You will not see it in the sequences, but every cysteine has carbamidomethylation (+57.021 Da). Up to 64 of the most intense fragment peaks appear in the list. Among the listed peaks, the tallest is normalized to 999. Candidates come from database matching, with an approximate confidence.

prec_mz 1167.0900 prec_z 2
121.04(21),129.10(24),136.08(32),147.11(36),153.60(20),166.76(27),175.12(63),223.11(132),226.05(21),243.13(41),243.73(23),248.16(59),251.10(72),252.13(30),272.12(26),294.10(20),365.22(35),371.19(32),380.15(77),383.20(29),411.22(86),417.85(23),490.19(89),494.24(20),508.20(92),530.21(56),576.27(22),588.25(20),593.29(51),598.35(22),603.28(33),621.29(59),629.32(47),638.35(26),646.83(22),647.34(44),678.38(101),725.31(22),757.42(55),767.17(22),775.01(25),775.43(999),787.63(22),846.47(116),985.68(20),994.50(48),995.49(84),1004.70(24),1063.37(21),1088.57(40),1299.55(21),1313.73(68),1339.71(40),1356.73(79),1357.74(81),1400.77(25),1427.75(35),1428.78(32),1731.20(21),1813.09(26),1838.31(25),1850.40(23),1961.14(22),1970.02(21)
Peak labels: 147.11 = y1 +K | 248.16 = y2 +T | 411.22 = y3 +Y | 678.38 = y6 +PGL | 775.43 = y7 +P | 846.47 = y8 +A | 1088.57 = y10 +NQ | 1356.73 = y12 +PK(carb) | 251.10 = b2 +SY | 380.15 = b3 +E | 508.20 = b5 +AG | 621.29 = b6 +I | 129.10 = y1-18 | 757.42 = y7-18 | 490.19 = b5-18 | 603.28 = b6-18 | 223.11 = a2 | 593.29 = a6 | 243.13 = int. LE | 252.13 = int. PPG | 365.22 = int. PPGL | 371.19 = int. EAGI | 383.20 = int. NPK(carb) | 136.08 = imm. Y
Sequences that fit:
  SYEAGILENPK(carb)NQAPPGLYTK (prob. 99%)
Mods: carbamylation on K11
Calculated monoisotopic mass: 2332.1699 Da
Bonds covered: 12 of 20
From protein: Argininosuccinate synthase (ASS1, P00966)
Measured neutral mass: 2332.165 Da
Residues whose order the peaks leave open: S1-Y2, A4-G5, L7-N9, P10-K11, N12-Q13, P16-L18

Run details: Sample from Homo sapiens. The sample: clinical group: histologically normal; time: adult; material: liver; extract: SDS-PAGE gel protein fractionation; method: gel fractionation, LTQ Orbitrap Velos; fraction: 11. Ion dissociation was performed by HCD.